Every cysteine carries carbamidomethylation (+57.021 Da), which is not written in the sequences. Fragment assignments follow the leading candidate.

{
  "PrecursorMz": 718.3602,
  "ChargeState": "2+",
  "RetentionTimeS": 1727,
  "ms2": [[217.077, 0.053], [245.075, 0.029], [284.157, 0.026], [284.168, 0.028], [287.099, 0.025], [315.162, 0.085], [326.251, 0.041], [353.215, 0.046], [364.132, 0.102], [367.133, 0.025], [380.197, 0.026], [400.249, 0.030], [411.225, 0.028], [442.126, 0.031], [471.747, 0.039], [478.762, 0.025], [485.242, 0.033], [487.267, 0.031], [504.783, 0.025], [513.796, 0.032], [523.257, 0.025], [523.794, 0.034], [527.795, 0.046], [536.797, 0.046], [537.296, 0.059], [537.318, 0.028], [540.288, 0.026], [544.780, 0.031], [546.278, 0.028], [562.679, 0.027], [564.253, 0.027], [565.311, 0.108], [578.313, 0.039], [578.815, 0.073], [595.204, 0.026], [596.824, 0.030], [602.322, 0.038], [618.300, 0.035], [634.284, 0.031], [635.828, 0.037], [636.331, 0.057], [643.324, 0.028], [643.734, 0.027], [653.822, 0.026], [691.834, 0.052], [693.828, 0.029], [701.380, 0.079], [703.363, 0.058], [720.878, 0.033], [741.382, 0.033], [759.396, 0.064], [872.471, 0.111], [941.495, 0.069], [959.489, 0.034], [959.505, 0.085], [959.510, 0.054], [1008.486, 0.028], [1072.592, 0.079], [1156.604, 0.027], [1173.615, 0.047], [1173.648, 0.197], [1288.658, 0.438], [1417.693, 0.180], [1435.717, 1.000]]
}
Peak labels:
m/z 364.13: y3
m/z 564.25: y5
m/z 1008.49: y9
m/z 618.30: y11++
m/z 315.16: b3
m/z 565.31: b5
m/z 759.40: b7
m/z 380.20: b7++
m/z 872.47: b8
m/z 959.51: b9
m/z 1072.59: b10
m/z 536.80: b10++
m/z 1173.65: b11
m/z 1288.66: b12
m/z 245.08: y2-H2O
m/z 411.23: b4-NH3
m/z 741.38: b7-H2O
m/z 941.50: b9-H2O
m/z 471.75: b9-NH3++
m/z 527.80: b10-H2O++
m/z 1156.60: b11-NH3
m/z 578.31: b11-H2O++
m/z 578.82: b11-NH3++
m/z 635.83: b12-H2O++
m/z 636.33: b12-NH3++
m/z 1435.72: p
m/z 537.30: b10++ iso1
Call: SLNLHHGLSITDE - very high
Modified residues: none
Elemental formula: C61H98N18O22
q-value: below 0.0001
Protein: Ribonucleoside-diphosphate reductase (CCNA_03607, A0A0H3CC10)
Location: 219-231
Taxon: Caulobacter vibrioides
Neutral mass: 1434.706 Da
Peptide ends: one end was not made by the enzyme

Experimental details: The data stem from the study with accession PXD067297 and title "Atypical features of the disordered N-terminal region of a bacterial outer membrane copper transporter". Species: Caulobacter vibrioides NA1000. The sample: strain: NA1000; medium: PYE. The digest was prepared with trypsin. The peptides were measured on timsTOF Pro.